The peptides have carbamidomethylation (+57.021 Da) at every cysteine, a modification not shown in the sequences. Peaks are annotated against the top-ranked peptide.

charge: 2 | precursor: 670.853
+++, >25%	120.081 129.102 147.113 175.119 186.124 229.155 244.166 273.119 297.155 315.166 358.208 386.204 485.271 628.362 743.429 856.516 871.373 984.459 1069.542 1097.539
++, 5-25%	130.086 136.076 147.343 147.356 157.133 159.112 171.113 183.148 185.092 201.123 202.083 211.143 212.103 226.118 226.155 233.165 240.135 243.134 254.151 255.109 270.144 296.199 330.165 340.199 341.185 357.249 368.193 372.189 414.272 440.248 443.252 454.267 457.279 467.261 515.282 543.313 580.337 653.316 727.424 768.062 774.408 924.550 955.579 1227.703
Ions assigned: y1 +K at 147.11 | y2 +P at 244.17 | y3 +L at 357.25 | b2 +KG at 186.12 | b3 +E at 315.17 | b4 +G at 372.19 | b10 at 984.46 | b11 +L at 1097.54 | y1-H2O at 129.10 | y1-NH3 at 130.09 | y2-H2O at 226.16 | b3-H2O at 297.16
Interpretation: KGEGPDVDVSLPK (good, 90%)
Modified residues: none
Monoisotopic mass: 1339.6983 Da
Share of listed intensity explained: 31%
Cleavages seen: 6 of 12
Organism: Mus musculus
Specificity: one end was not made by the enzyme
Stretches of unproven order: K1-G2, P5-S10

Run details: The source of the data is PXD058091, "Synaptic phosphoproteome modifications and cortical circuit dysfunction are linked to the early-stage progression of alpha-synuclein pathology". Sample: Mus musculus. Sample conditions: strain: C57; material: sensorimotor cortex homogenate; treatment: monomeric alpha-synuclein (control); time: 3 months post-injection; extract: phosphopeptide enrichment (PolyMAC). Protease used: trypsin. Data were collected with HCD fragmentation on Orbitrap Fusion Lumos.